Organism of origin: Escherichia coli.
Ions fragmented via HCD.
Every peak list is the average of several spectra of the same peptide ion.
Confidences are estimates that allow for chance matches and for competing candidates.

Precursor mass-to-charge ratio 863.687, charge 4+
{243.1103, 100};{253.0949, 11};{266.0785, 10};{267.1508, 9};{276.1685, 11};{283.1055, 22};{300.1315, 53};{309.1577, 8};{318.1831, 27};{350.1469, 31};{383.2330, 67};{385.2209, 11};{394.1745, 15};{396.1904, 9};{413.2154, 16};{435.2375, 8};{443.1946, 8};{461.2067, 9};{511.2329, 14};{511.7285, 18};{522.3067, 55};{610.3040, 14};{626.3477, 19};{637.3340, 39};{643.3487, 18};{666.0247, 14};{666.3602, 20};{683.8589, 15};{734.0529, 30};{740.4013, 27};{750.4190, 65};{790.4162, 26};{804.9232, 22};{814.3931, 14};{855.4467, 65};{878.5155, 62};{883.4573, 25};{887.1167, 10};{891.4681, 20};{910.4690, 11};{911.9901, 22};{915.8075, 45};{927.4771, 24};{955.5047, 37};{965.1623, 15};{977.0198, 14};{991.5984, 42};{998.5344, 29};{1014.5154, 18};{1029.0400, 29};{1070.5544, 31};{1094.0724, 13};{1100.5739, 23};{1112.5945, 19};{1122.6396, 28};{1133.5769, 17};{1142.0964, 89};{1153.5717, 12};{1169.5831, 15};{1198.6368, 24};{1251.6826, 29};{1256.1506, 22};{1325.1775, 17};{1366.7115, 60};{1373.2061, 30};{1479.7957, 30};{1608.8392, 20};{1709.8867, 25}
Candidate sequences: {"NQGLFFPHDLPEFSLTEIDEMLKLDFVTR": 0.99}
Modified residues: none; Chemical formula: C159H239N37O47S; Calculated monoisotopic mass: 3450.7170 Da; Share of listed intensity explained: 71%; Bond coverage: 23 of 28; Species: Escherichia coli; Residues the ladder does not order: N1-Q2, P11-E12, F26-V27, T28-R29
Fragment ions: 276.1685 y2; 522.3067 y4; 637.3340 y5; 750.4190 y6; 878.5155 y7; 991.5984 y8; 1122.6396 y9; 1251.6826 y10; 626.3477 y10 2+; 1366.7115 y11; 683.8589 y11 2+; 1479.7957 y12; 740.4013 y12 2+; 1608.8392 y13; 804.9232 y13 2+; 1709.8867 y14; 855.4467 y14 2+; 911.9901 y15 2+; 955.5047 y16 2+; 1029.0400 y17 2+; 1142.0964 y19 2+; 1198.6368 y20 2+; 1256.1506 y21 2+; 883.4573 y22 3+; 1373.2061 y23 2+; 915.8075 y23 3+; 1070.5544 y27 3+; 243.1103 b2; 300.1315 b3; 413.2154 b4; 1169.5831 b10; 1133.5769 y19-NH3 2+; 283.1055 b3-NH3; 396.1904 b4-NH3; 385.2209 a4; 253.0949 internal HD; 318.1831 internal GLF; 350.1469 internal PHD; 461.2067 internal PEFS